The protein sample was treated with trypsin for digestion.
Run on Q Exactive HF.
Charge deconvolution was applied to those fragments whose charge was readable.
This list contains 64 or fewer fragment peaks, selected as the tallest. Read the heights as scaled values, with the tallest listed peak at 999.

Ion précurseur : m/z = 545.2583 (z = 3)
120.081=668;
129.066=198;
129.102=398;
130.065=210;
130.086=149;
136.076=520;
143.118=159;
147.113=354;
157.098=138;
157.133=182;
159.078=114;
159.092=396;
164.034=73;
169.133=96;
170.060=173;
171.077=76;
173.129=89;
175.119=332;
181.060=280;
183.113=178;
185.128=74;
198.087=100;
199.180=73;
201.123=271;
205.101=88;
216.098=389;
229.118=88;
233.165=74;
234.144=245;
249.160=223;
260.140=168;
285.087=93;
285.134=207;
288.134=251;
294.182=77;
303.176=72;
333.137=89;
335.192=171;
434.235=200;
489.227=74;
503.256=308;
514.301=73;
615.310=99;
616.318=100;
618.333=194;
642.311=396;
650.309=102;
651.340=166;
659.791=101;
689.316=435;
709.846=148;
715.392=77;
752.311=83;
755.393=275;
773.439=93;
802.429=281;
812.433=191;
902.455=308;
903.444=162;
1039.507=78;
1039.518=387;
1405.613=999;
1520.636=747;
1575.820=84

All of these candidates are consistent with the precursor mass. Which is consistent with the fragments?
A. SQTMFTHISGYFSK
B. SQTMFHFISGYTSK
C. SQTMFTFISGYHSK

(B)
b and y ions with a match: 5 for A, 9 for B and 5 for C.

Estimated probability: 0.99
Fragment annotation: 120.081 is Imm-F | 129.102 is y1-H2O | 130.086 is y1-NH3 | 136.076 is Imm-Y | 147.113 is y1 | 159.092 is y3-H2O++ | 198.087 is b2-H2O | 216.098 is b2 | 234.144 is y2 | 335.192 is y3 | 642.311 is y6 | 650.309 is y11-H2O++ | 709.846 is y12++ | 755.393 is y7 | 902.455 is y8 | 1039.518 is y9